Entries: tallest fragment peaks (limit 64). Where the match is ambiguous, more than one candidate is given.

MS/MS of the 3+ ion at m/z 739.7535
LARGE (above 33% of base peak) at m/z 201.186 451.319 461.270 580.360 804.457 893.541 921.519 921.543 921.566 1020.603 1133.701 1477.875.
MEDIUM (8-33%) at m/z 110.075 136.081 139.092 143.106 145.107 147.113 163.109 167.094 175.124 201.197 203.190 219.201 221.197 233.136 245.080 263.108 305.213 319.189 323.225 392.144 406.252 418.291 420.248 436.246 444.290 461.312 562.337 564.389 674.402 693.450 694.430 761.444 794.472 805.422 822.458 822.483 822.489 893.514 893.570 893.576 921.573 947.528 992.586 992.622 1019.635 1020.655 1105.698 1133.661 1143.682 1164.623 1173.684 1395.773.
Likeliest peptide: [iTRAQ8plex]-RPYTVVLFDEIEK[iTRAQ8plex] (prob. 99%)
Intensity explained: 35%
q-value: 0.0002
Residues whose order the peaks leave open: P2-T4, F8-D9
Peaks accounted for: 1020.603 is b6, 451.319 is y1, 1133.701 is b7, 580.360 is y2, 921.543 is b5, 804.457 is b4-H2O, 461.270 is b5^2, 1395.773 is b9, 992.622 is a6, 822.483 is b4, 461.312 is b1, 822.489 is y4, 305.213 is cleaved tag, 693.450 is y3, 1105.698 is a7, 392.144 is internal-FDE

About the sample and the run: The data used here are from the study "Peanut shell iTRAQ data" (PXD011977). Species sampled: Arachis hypogaea. Sample details: run type: fraction series; material: shell; extract: high-pH reversed-phase peptide fraction; itraq channels: mixed treatment conditions. Protein digestion was performed with trypsin. Instrument of acquisition: TripleTOF 5600.